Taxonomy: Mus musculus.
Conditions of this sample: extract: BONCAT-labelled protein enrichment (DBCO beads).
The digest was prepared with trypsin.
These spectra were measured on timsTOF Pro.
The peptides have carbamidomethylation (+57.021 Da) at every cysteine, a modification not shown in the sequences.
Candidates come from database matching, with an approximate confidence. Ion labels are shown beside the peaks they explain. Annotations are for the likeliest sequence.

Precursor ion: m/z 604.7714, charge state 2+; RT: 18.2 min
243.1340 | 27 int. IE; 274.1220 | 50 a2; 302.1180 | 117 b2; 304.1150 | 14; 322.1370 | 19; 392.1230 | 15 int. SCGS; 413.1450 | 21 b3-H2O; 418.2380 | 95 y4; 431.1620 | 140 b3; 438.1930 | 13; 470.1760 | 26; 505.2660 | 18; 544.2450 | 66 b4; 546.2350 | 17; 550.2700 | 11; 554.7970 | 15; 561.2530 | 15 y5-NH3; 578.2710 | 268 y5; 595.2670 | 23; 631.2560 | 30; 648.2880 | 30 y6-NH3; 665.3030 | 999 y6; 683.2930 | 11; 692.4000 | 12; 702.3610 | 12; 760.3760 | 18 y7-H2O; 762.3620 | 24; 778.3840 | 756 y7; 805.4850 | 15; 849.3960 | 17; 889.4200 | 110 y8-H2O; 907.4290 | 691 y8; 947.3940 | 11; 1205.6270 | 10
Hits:
#1 (+27.99)-CIELSCGSVR [85%]
#2 another sequence or form [15%]
Formula: C47H81N15O18S2
Matched intensity: 92%
Bond coverage: 5 of 9
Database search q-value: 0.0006
Protein: Sodium/potassium-transporting ATPase subunit alpha-2 (Atp1a2, Q6PIE5)
Measured neutral mass: 1207.528 Da